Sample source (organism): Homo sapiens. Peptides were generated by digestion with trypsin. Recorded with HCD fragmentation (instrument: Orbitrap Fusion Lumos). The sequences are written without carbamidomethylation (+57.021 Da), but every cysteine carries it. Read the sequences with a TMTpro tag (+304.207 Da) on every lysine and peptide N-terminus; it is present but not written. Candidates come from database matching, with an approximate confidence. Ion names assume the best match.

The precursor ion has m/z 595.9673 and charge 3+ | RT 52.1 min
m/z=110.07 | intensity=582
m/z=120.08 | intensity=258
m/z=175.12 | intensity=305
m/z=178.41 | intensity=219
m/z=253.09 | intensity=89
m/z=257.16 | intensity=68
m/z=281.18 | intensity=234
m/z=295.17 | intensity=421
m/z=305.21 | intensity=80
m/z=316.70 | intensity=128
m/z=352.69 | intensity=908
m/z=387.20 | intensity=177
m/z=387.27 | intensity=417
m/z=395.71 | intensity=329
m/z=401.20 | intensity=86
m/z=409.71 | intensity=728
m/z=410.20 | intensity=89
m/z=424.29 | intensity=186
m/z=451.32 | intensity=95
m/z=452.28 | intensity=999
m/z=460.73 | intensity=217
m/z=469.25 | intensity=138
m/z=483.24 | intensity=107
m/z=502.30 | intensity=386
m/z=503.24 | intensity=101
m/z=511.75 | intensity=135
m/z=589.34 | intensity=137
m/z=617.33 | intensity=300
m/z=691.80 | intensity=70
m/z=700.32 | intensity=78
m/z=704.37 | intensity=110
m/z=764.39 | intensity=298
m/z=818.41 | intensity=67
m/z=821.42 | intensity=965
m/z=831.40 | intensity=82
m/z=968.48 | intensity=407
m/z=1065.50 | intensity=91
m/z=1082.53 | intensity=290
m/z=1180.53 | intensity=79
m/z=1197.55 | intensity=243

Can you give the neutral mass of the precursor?
Applying (m/z − 1.00728) × 3 yields 1784.880 Da.

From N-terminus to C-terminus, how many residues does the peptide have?
The peptide is 12 residues long.

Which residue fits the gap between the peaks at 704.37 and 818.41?
A residue mass of 114.04, that of asparagine (N), matches the observed gap of 114.04.

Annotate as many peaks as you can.
* 452.28 = b1
* 821.42 = y7
* 352.69 = b3++
* 409.71 = b4++
* 110.07 = imm. H
* 295.17 = b2++
* 387.27 = y3
* 968.48 = y8
* 502.30 = y4
* 175.12 = y1
* 617.33 = y5
* 764.39 = y6
* 1082.53 = y9
* 120.08 = imm. F
* 1197.55 = y10
* 424.29 = a1
* 589.34 = b2
* 511.75 = b6++
* 704.37 = b3
* 483.24 = b5++
* 503.24 = b6-NH3++
* 1065.50 = y9-NH3
* 253.09 = int. HD
* 401.20 = b4-NH3++
* 305.21 = intact tag
* 1180.53 = y10-NH3
* 700.32 = b9++
* 691.80 = b9-NH3++
* 257.16 = y2-NH3
* 818.41 = b4

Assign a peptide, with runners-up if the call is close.
FHDNFGFDDLVR
Assignment confidence: confident, 99%

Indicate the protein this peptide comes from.
HCLS1-associated protein X-1 (HAX1, O00165), residues 75 to 86.

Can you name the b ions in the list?
b1, b2, b3, b4, b5, b6 and b9.

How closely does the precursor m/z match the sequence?
m/z (calc) = 595.9675; error = -0.3 ppm.

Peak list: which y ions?
y1, y3, y4, y5, y6, y7, y8, y9 and y10.